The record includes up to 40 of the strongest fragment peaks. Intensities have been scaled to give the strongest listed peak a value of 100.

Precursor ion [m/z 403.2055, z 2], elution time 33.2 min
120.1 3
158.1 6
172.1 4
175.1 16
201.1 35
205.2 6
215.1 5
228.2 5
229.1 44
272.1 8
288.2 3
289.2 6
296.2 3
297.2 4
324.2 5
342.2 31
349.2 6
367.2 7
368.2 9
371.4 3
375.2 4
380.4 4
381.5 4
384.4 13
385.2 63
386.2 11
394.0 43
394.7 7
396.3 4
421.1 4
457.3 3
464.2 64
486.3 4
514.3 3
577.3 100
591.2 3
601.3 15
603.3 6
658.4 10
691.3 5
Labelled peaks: 175.1 (y1 +R) | 349.2 (y3 +SS) | 464.2 (y4 +D) | 577.3 (y5 +I) | 289.2 (y5^2) | 229.1 (b2 +DL) | 342.2 (b3 +I) | 457.3 (b4 +D) | 158.1 (y1-NH3) | 324.2 (b3-H2O) | 201.1 (a2) | 603.3 (a6) | 394.0 (parent-H2O^2)
Peptide: DLIDSSR
Certainty: 98%
Modified residues: none; Error: -1.6 ppm; Backbone bonds with an ion: 4 of 6; Precursor neutral mass: 804.396 Da; Order taken from the database: D1-L2

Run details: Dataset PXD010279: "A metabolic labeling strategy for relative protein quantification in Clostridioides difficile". Organism: Clostridioides difficile 630. Experimental condition: strain: 630Δerm; material: cells; extract: cytosolic protein fraction; medium: brain heart infusion (BHI) complex medium; time: early stationary phase; internal standard: 15N-labelled cells grown on 15N-CDCM. Proteins were proteolysed with trypsin. Acquired on LTQ Orbitrap Velos with CID. Fragments were measured at unit resolution, so match them within 0.5 m/z.